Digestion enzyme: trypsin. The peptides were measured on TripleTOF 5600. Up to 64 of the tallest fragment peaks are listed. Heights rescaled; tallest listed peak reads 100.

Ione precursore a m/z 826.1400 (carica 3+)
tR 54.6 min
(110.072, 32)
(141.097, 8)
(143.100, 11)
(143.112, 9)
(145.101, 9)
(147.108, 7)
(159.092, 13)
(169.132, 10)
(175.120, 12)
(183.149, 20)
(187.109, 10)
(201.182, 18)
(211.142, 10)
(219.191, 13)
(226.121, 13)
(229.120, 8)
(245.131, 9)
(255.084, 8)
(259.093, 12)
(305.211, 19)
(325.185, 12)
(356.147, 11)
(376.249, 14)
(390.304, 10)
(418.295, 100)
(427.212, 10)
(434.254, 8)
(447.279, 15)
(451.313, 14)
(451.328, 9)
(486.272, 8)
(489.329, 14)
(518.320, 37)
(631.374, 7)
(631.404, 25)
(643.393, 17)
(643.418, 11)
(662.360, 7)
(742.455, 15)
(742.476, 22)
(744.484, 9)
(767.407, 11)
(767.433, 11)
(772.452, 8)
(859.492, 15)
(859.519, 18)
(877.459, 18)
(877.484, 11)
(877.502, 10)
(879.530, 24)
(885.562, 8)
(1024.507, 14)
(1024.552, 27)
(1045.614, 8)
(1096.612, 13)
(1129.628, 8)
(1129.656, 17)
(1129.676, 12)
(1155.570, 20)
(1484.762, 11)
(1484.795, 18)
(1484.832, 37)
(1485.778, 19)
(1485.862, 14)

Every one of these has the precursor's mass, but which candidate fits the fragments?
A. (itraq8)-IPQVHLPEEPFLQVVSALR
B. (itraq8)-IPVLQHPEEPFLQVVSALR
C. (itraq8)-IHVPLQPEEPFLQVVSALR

(itraq8)-IPQVHLPEEPFLQVVSALR (A). The counts of b and y ions that match are 9 for A, 6 for B and 7 for C.

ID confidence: confident
Peak annotations: y1 at 175.120; y7 at 772.452; y8 at 885.562; y10 at 1129.676; y13 at 1484.795; b1 at 418.295; b3 at 643.418; b4 at 742.476; b5 at 879.530; a1 at 390.304; PQV internal at 325.185; PEE internal at 356.147; PFLQ internal at 486.272; imm H at 110.072; cleaved tag at 305.211